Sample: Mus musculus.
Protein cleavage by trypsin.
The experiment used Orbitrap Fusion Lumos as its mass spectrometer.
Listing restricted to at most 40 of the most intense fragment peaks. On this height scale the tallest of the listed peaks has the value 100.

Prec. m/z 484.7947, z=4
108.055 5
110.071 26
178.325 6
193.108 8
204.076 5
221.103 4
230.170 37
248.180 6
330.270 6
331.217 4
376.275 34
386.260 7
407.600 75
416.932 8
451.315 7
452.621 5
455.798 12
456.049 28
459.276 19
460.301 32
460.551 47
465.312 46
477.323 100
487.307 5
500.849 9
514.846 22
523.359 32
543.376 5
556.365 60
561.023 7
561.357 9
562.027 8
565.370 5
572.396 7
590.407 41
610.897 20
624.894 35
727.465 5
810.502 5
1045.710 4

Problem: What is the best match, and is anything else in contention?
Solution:
  [+229.1629]-TQIK[+229.1629]VT[+79.9663]HLTK[+229.1629]	0.99

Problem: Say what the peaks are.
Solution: [(376.28, "y1"), (477.32, "y2"), (590.41, "y3"), (727.47, "y4"), (331.22, "b1"), (459.28, "b2"), (465.31, "b4++"), (514.85, "b5++"), (572.40, "y3-H2O"), (810.50, "y5-H3PO4"), (556.37, "b6-H3PO4++"), (624.89, "b7-H3PO4++"), (460.30, "precursor-H3PO4++++"), (110.07, "immonium H"), (230.17, "tag ion"), (460.55, "precursor-H3PO4++++ 13C")]

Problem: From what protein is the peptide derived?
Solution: Titin (Ttn, A2ASS6), residues 30587 to 30596.

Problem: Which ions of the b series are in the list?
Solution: b1, b2, b4 and b5.